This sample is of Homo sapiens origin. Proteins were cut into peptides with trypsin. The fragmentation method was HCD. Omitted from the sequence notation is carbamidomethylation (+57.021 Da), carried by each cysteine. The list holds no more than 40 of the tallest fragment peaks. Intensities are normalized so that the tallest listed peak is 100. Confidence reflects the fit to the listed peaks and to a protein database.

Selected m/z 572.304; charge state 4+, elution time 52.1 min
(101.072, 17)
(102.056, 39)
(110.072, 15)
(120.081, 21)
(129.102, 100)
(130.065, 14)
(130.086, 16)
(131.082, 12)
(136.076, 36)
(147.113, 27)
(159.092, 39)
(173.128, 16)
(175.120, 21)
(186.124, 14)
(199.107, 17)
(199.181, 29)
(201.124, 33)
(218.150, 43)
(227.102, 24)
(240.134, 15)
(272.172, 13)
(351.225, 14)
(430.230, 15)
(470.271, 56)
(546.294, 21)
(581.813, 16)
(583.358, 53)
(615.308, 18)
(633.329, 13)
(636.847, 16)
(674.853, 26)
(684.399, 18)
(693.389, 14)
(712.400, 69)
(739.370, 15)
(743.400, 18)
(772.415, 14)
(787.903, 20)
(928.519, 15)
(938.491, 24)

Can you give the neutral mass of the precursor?
The m/z less the proton mass (1.00728), all multiplied by 4, is 2285.187 Da.

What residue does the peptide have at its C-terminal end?
K = lysine.

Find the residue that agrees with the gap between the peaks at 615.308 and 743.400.
The gap is 128.092, which matches lysine (K), residue mass 128.095.

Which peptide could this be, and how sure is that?
ARLEIEPEWAYGKKGQPDAK
Certainty: 99%

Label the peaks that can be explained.
101.072: Q immonium | 102.056: E immonium | 129.102: y(1)-H2O | 130.086: y(1)-NH3 | 136.076: Y immonium | 147.113: y(1) | 159.092: W immonium | 186.124: int(GK) | 199.107: int(EP-CO) | 201.124: y(2)-NH3 | 218.150: y(2) | 227.102: int(EP) | 430.230: y(4) | 470.271: b(4) | 546.294: y(10)²⁺ | 581.813: y(11)²⁺ | 583.358: b(5) | 615.308: y(6) | 674.853: y(12)²⁺ | 684.399: a(6) | 712.400: b(6) | 739.370: y(13)²⁺ | 743.400: y(7) | 787.903: y(14)²⁺ | 928.519: y(9) | 938.491: b(8)

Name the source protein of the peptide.
Peptidyl-prolyl cis-trans isomerase FKBP3 (FKBP3, Q00688), residues 188 to 207.